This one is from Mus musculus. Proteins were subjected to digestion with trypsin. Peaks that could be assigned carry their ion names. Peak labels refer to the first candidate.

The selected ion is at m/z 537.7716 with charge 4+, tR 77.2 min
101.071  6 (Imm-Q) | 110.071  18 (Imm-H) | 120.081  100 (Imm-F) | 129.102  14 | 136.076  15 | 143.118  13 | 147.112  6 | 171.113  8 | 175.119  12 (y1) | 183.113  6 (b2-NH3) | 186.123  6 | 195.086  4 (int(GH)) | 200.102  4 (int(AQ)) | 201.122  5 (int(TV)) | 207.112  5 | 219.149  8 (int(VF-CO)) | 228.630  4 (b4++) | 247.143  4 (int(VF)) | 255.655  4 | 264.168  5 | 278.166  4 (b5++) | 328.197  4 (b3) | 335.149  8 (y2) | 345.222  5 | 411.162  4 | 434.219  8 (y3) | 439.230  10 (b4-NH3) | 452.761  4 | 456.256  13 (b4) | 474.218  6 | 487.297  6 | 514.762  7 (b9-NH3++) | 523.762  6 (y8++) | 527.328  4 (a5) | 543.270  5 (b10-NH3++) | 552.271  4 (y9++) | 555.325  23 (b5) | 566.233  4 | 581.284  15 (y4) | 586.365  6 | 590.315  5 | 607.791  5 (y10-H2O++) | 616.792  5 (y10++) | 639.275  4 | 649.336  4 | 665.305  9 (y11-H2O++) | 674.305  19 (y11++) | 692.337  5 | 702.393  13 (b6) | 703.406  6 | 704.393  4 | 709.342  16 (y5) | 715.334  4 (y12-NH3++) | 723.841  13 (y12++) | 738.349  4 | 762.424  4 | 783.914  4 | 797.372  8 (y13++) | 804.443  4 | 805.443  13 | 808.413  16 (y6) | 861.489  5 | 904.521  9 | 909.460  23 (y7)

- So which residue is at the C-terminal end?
  R, that is, arginine.

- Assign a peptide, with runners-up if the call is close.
  1) KAQQVFVDEGHTVQFVC(+57.02)R: confident, 99%